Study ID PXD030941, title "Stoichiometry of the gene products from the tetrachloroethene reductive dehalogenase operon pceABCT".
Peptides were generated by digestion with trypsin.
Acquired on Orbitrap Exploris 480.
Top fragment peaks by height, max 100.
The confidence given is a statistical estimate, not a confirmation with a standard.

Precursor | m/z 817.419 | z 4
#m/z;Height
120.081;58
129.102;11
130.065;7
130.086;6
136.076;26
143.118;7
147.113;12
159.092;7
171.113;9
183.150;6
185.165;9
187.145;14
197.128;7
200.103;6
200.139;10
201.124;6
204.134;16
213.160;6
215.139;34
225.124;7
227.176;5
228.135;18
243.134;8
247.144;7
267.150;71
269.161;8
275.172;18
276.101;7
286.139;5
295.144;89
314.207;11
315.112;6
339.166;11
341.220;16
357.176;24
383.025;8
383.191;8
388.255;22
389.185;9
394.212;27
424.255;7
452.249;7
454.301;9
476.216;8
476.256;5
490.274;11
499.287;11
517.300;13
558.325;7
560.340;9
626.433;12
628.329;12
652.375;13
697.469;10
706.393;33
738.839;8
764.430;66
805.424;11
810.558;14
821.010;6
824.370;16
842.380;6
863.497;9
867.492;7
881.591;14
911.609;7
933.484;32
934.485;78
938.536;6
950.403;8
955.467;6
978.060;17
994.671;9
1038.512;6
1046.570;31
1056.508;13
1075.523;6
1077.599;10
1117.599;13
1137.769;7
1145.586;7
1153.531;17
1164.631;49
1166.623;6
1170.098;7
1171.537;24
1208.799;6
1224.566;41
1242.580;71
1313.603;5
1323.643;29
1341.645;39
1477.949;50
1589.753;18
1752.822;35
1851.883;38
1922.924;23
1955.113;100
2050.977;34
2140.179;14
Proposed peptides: {"KKDLGMMAMSYGYIYVAQVALGANMAQTIK": "probable"}
Modifications: none
Molecular formula: C145H236N36O41S4
Calculated monoisotopic mass: 3265.6372 Da
Intensity explained: 19%
Neutral mass: 3265.647 Da
Residues whose order the peaks leave open: D3-G12, G22-A23, N24-M25, A26-I29
Peak assignments:
y1	147.113
y5	560.340
y7	805.424
y9	933.484
y10	1046.570
y11	1117.599
b2^2	129.102
b12	1313.603
b13^2	738.839
b14	1589.753
b15	1752.822
b16	1851.883
b17	1922.924
b18	2050.977
b19^2	1075.523
y1-17	130.086
y7-18^2	394.212
immonium Y	136.076